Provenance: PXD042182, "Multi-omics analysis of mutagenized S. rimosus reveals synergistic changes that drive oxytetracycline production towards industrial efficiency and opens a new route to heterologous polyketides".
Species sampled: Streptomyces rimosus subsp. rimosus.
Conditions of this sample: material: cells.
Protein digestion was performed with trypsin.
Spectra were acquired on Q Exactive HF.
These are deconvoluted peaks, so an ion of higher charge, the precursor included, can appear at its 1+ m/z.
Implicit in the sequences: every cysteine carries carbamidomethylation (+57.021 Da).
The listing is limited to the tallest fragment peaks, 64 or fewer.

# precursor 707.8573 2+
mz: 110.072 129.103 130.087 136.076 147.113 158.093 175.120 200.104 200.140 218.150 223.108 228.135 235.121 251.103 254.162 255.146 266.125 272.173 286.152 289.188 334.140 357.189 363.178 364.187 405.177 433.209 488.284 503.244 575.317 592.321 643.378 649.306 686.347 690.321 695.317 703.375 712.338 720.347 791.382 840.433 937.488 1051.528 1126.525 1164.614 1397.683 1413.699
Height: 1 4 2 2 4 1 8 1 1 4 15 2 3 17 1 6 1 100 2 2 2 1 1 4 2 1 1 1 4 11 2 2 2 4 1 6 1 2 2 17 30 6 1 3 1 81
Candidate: SYINPHQSAQAAK
Confidence in the match: 0.99
Modified residues: none | Formula: C61H95N19O20 | Mass error: -0.0 ppm | Explained intensity: 36% | Neutral mass: 1413.700 Da | Order not fixed by the main ion series: S1-Y2, A9-Q10
Peak assignments: 110.07 = immonium H | 129.10 = y1-18 | 130.09 = y1-17 | 136.08 = immonium Y | 147.11 = y1 | 200.14 = y2-18 | 218.15 = y2 | 223.11 = a2 | 251.10 = b2 | 289.19 = y3 | 363.18 = internal PHQ | 364.19 = b3 | 488.28 = y5 | 575.32 = y6 | 649.31 = internal PHQSAQ | 686.35 = y7-17 | 695.32 = b6-17 | 703.38 = y7 | 712.34 = b6 | 840.43 = y8 | 937.49 = y9 | 1051.53 = y10 | 1126.53 = b10 | 1164.61 = y11